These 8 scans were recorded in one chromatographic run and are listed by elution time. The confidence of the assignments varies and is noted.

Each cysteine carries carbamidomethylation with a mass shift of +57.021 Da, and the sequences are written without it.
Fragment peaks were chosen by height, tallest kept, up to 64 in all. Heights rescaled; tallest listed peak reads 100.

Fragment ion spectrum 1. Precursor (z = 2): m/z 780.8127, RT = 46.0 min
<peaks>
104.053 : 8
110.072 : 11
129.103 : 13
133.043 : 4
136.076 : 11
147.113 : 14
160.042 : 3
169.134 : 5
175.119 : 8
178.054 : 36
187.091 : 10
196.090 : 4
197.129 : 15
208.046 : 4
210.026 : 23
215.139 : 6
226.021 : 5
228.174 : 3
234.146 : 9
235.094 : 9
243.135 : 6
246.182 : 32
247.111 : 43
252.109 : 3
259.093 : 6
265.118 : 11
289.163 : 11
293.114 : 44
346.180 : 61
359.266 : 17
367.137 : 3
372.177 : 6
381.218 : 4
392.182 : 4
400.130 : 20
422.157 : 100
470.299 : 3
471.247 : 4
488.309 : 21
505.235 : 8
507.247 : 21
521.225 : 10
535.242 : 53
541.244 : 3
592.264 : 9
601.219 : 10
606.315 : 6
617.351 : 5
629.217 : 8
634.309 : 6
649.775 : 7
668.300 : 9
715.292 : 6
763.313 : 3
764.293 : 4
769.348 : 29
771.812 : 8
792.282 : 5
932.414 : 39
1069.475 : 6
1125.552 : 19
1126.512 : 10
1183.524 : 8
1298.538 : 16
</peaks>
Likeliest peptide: MMN[+0.9840]GGHYTYSENR
Estimated confidence: 0.99
Competing matches: none found
Bonds covered: 11 of 12
Protein's organism: Homo sapiens
Observed mass: 1559.611 Da
Fragment annotation:
| m/z | ion |
|---|---|
| 104.05 | imm(M) |
| 110.07 | imm(H) |
| 136.08 | imm(Y) |
| 175.12 | y1 |
| 235.09 | a2 |
| 252.11 | GGH internal |
| 289.16 | y2 |
| 367.14 | N[+0.9840]GGH internal |
| 505.24 | y4 |
| 535.24 | y8^2+ |
| 592.26 | y10^2+ |
| 601.22 | a6 |
| 629.22 | b6 |
| 649.78 | y11^2+ |
| 668.30 | y5 |
| 715.29 | y12^2+ |
| 769.35 | y6 |
| 771.81 | prec-18^2+ |
| 792.28 | b7 |
| 932.41 | y7 |
| 1069.48 | y8 |
| 1126.51 | y9 |
| 1183.52 | y10 |
| 1298.54 | y11 |

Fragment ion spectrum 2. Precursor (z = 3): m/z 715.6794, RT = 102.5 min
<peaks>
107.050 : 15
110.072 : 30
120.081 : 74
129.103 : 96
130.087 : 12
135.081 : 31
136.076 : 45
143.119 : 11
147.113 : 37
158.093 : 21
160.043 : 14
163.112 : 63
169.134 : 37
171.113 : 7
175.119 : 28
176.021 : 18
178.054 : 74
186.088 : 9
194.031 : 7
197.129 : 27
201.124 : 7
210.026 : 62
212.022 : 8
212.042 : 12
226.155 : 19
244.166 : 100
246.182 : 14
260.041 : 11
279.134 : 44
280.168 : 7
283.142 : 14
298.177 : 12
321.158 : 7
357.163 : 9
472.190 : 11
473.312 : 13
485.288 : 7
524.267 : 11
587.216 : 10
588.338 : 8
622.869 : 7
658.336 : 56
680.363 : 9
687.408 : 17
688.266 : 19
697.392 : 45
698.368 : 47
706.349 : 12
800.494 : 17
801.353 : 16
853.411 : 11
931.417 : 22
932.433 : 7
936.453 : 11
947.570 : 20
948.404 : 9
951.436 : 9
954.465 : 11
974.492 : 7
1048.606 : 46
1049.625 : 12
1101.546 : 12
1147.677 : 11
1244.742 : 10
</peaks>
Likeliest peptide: KIGDEYFTFITDCK[+68.0262]DPK
Estimated confidence: 0.90
Competing matches: none found
Bonds covered: 8 of 16
Protein's organism: Homo sapiens
Observed mass: 2144.016 Da
Fragment annotation:
| m/z | ion |
|---|---|
| 120.08 | imm(F) |
| 129.10 | y1-18 |
| 130.09 | y1-17 |
| 136.08 | imm(Y) |
| 147.11 | y1 |
| 226.16 | y2-18 |
| 244.17 | y2 |
| 472.19 | DCK[+68.0262] internal |
| 587.22 | DCK[+68.0262]D internal |
| 658.34 | b11^2+ |
| 706.35 | b6 |
| 853.41 | b7 |
| 931.42 | y7 |
| 936.45 | b8-18 |
| 951.44 | b15^2+ |
| 954.47 | b8 |
| 1101.55 | b9 |

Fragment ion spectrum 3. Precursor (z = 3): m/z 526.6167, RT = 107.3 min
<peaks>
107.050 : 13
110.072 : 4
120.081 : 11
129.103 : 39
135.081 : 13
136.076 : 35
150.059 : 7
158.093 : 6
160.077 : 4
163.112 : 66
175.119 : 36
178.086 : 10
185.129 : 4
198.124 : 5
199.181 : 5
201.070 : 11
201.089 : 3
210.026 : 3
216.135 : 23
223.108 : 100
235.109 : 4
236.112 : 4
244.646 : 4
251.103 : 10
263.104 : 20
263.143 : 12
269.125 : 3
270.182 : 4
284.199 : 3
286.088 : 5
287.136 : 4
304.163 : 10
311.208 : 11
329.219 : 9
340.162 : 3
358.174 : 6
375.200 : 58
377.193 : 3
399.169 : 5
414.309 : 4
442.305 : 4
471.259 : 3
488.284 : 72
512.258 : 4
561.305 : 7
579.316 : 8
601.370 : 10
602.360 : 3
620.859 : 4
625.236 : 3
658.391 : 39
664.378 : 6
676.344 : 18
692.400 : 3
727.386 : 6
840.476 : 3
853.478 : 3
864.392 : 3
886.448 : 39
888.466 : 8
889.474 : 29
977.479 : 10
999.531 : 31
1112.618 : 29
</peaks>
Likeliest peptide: unassigned
Observed mass: 1576.828 Da

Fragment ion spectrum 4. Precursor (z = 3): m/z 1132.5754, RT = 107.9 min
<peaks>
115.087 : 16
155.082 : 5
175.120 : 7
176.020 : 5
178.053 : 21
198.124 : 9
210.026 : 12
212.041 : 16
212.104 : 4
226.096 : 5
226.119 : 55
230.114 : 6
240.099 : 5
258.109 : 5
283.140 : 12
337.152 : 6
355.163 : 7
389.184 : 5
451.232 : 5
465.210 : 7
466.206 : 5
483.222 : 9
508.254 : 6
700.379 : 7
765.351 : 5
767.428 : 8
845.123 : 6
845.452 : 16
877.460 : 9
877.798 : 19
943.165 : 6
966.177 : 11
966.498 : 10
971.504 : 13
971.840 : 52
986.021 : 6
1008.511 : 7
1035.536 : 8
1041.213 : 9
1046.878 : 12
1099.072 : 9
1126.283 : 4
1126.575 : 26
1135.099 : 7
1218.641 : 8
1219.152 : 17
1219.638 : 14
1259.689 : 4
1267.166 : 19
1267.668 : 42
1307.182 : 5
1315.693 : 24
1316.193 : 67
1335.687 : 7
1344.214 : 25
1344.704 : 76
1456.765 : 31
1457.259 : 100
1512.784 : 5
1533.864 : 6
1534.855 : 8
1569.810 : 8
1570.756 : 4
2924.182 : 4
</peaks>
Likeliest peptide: QEPQPQGPPPAAGAVASYDYLVIGGGSGGLASARR with an M+1 precursor
Estimated confidence: 0.80
Competing matches: none found
Observed mass: 3394.704 Da (M+1 peak)
Fragment annotation:
| m/z | ion |
|---|---|
| 175.12 | y1 |
| 230.11 | a2 |
| 240.10 | b2-18 |
| 258.11 | b2 |
| 283.14 | PQG internal |
| 337.15 | b3-18 |
| 355.16 | b3 |
| 451.23 | PQPQ internal |
| 465.21 | b4-18 |
| 483.22 | b4 |
| 508.25 | PQPQG internal |
| 765.35 | b7 |
| 767.43 | y16^2+ |
| 971.50 | y11-17 |
| 1099.07 | y23^2+ |
| 1126.58 | prec-17^3+ |
| 1218.64 | y26^2+ |
| 1219.15 | y26^2+ M+1 |
| 1267.17 | y27^2+ |
| 1267.67 | y27^2+ M+1 |
| 1307.18 | y28-17^2+ |
| 1315.69 | y28^2+ |
| 1316.19 | y28^2+ M+1 |
| 1335.69 | y29-17^2+ |
| 1344.21 | y29^2+ |
| 1344.70 | y29^2+ M+1 |
| 1456.77 | y31^2+ |
| 1457.26 | y31^2+ M+1 |
| 1533.86 | y16 |
| 1534.86 | y16 M+1 |

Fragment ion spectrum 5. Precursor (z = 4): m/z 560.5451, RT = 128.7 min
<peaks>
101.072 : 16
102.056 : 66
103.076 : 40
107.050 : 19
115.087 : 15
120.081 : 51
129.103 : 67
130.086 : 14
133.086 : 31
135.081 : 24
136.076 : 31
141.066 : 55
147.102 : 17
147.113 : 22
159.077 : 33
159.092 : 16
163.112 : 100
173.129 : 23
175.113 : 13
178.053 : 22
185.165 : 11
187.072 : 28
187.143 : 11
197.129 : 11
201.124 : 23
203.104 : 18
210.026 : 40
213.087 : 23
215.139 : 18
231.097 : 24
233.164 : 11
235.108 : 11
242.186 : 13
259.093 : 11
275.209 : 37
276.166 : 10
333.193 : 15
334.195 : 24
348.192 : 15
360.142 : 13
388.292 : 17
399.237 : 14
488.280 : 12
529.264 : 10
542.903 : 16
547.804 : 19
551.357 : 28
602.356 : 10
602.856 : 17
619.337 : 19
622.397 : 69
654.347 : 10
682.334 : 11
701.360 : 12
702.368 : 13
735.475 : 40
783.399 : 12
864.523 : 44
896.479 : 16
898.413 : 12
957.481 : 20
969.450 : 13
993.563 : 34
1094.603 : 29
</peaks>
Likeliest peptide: TDLEMQIEGLNEELAYLKK with an M+2 precursor
Estimated confidence: 0.80
Competing matches: TLDEMQIEGLNEELAYLKK with an M+2 precursor (0.05)
Observed mass: 2238.151 Da (M+2 peak)
Fragment annotation (top candidate):
| m/z | ion |
|---|---|
| 101.07 | imm(Q) |
| 102.06 | imm(E) |
| 129.10 | y1-18 |
| 130.09 | y1-17 |
| 136.08 | imm(Y) |
| 147.11 | y1 |
| 275.21 | y2 |
| 348.19 | LAY internal |
| 388.29 | y3 |
| 488.28 | y8-18^2+ |
| 551.36 | y4 |
| 622.40 | y5 |
| 735.48 | y6 |
| 864.52 | y7 |
| 993.56 | y8 |

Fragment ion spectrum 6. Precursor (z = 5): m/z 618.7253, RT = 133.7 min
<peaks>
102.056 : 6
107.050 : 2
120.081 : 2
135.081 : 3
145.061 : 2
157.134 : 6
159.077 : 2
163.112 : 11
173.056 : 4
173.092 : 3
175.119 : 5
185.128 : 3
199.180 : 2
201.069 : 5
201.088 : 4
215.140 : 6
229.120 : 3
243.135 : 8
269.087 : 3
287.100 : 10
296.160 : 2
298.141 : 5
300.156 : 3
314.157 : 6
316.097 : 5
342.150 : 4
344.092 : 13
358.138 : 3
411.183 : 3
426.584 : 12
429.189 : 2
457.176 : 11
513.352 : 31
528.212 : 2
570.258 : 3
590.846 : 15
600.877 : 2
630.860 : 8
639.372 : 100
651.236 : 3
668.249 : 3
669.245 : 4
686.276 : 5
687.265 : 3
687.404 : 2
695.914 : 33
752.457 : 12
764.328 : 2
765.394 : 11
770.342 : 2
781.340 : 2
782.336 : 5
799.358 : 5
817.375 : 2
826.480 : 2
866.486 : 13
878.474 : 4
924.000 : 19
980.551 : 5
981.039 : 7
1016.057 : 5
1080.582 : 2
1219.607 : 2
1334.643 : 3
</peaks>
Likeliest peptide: no peptide assigned
Observed mass: 3088.590 Da

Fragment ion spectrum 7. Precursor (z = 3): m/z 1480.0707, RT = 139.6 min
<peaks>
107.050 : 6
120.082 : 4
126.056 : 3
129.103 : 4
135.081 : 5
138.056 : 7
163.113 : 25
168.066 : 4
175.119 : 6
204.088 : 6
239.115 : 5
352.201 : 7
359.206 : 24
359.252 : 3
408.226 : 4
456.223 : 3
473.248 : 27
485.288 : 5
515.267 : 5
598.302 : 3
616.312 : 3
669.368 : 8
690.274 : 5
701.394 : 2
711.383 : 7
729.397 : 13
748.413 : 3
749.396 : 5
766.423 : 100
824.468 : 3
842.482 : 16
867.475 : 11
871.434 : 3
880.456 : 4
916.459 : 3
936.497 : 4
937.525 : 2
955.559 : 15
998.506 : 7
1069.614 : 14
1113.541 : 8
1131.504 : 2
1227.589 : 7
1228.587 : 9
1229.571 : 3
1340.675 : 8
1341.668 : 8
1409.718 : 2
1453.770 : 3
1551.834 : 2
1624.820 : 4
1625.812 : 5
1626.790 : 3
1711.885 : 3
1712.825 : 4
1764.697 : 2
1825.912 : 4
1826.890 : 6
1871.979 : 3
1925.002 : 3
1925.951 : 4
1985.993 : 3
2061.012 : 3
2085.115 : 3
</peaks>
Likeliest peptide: THLYTLILNPDNSFEILVDQSVVNSGN[+0.9840]LLNDMTPPVNPSR
Estimated confidence: 0.65
Competing matches: THLYTLILNPDNSFEILVDQSVVN[+0.9840]SGNLLNDMTPPVNPSR (0.20)
Protein's organism: Homo sapiens
Observed mass: 4437.190 Da
Fragment annotation (top candidate):
| m/z | ion |
|---|---|
| 120.08 | imm(F) |
| 175.12 | y1 |
| 239.12 | b2 |
| 352.20 | b3 |
| 359.21 | y3 |
| 408.23 | PPVN internal |
| 456.22 | y4-17 |
| 473.25 | y4 |
| 515.27 | b4 |
| 598.30 | b5-18 |
| 616.31 | b5 |
| 669.37 | y6 |
| 690.27 | PDNSFE internal |
| 711.38 | b6-18 |
| 729.40 | b6 |
| 748.41 | y7-18 |
| 749.40 | y7-17 |
| 766.42 | y7 |
| 824.47 | b7-18 |
| 842.48 | b7 |
| 867.48 | y8 |
| 871.43 | b15-17^2+ |
| 936.50 | b16^2+ |
| 955.56 | b8 |
| 998.51 | y9 |
| 1069.61 | b9 |
| 1113.54 | y10 |
| 1227.59 | y11 |
| 1228.59 | y11 M+1 |
| 1340.68 | y12 |
| 1341.67 | y12 M+1 |
| 1453.77 | y13 |
| 1625.81 | y15 |
| 1711.89 | b31-18^2+ |
| 1712.83 | y16 |
| 1826.89 | y17 |
| 1871.98 | b16 |
| 1925.00 | b35-18^2+ |
| 1925.95 | y18 |

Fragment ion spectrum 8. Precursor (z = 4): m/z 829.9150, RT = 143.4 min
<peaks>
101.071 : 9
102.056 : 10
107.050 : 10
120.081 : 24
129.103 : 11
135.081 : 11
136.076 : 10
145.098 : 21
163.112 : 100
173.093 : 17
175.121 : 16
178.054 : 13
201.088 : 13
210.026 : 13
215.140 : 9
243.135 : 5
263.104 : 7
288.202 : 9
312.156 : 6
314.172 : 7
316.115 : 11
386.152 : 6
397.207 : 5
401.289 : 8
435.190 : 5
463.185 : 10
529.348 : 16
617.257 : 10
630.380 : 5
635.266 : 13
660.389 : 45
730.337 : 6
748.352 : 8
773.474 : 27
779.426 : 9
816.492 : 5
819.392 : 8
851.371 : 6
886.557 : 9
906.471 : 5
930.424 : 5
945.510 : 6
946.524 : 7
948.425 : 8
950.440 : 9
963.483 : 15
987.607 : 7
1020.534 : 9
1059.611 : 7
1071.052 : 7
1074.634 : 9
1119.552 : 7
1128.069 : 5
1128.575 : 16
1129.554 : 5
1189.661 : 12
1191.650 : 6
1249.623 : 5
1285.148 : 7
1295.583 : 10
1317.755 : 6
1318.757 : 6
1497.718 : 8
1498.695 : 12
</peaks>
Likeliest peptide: TAFDEAIAELDTLSE[+14.0157]ESYKDSTLIMQLLR
Estimated confidence: 0.30
Competing matches: TAFDEAIAELDTLSEE[+14.0157]SYKDSTLIMQLLR (0.30); TAFDEAIAELDTLNEDSYKDSTLIMQLLR with an M+1 precursor (0.20); TAFDEAIAELDTLSEESYK[+14.0157]DSTLIMQLLR (0.05)
Observed mass: 3315.631 Da
Fragment annotation (top candidate):
| m/z | ion |
|---|---|
| 101.07 | imm(Q) |
| 102.06 | imm(E) |
| 120.08 | imm(F) |
| 136.08 | imm(Y) |
| 145.10 | a2 |
| 173.09 | b2 |
| 175.12 | y1 |
| 201.09 | EA internal |
| 215.14 | TL internal |
| 243.14 | EL internal |
| 263.10 | FD internal |
| 288.20 | y2 |
| 314.17 | EAI internal |
| 316.12 | DEA internal |
| 401.29 | y3 |
| 435.19 | b4 |
| 463.19 | AFDE internal |
| 529.35 | y4 |
| 617.26 | b6-18 |
| 635.27 | b6 |
| 660.39 | y5 |
| 730.34 | b7-18 |
| 748.35 | b7 |
| 773.47 | y6 |
| 819.39 | b8 |
| 886.56 | y7 |
| 930.42 | b9-18 |
| 948.43 | b9 |
| 987.61 | y8 |
| 1020.53 | y17^2+ |
| 1071.05 | y18^2+ |
| 1074.63 | y9 |
| 1119.55 | y19-18^2+ |
| 1128.58 | y19^2+ |
| 1189.66 | y10 |
| 1249.62 | y21^2+ |
| 1285.15 | y22^2+ |
| 1317.76 | y11 |
| 1318.76 | y11 M+1 |

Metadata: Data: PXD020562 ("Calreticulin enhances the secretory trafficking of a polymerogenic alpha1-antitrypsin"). The sample analysed here came from Homo sapiens. Sample details: strain: Huh7.5; material: hepatoma cells; treatment: transfected with eYFP-ATZ; extract: GFP-Trap pull-down of eYFP-ATZ. Proteins were digested with trypsin. Fragment ions were generated by HCD.